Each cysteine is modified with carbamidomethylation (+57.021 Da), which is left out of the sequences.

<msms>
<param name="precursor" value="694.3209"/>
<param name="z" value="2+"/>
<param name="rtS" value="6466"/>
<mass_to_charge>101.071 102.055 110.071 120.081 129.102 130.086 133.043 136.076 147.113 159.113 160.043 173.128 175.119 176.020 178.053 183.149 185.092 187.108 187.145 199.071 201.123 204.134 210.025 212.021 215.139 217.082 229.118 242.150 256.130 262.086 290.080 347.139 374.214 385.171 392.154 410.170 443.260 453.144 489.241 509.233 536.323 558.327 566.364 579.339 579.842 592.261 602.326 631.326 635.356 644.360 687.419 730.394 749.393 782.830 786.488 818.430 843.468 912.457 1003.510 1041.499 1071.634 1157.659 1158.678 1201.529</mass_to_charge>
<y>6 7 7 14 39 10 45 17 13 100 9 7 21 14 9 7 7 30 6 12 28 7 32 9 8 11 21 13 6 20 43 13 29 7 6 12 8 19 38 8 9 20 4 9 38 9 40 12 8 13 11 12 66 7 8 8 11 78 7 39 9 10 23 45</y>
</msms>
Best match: SVCEYFLDAQR
Estimated probability: 0.99
Not ruled out: none close
Theoretical neutral mass: 1386.6238 Da
Matched intensity: 60%
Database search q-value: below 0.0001
Labelled peaks: 101.071 -> immonium Q | 102.055 -> immonium E | 120.081 -> immonium F | 133.043 -> immonium C(cam) | 136.076 -> immonium Y | 159.113 -> a2 | 175.119 -> y1 | 187.108 -> b2 | 201.123 -> internal LD-CO | 229.118 -> internal LD | 262.086 -> internal CE-CO | 290.080 -> internal CE | 347.139 -> b3 | 374.214 -> y3 | 453.144 -> internal CEY | 489.241 -> y4 | 592.261 -> y9-H2O++ | 602.326 -> y5 | 749.393 -> y6 | 912.457 -> y7 | 1041.499 -> y8 | 1201.529 -> y9

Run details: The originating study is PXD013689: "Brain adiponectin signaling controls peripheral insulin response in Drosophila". The sample was sourced from Drosophila melanogaster. The sample: material: whole larvae lysate; extract: anti-Myc immunoprecipitation. Enzyme used for proteolysis: trypsin. Instrument = Q Exactive.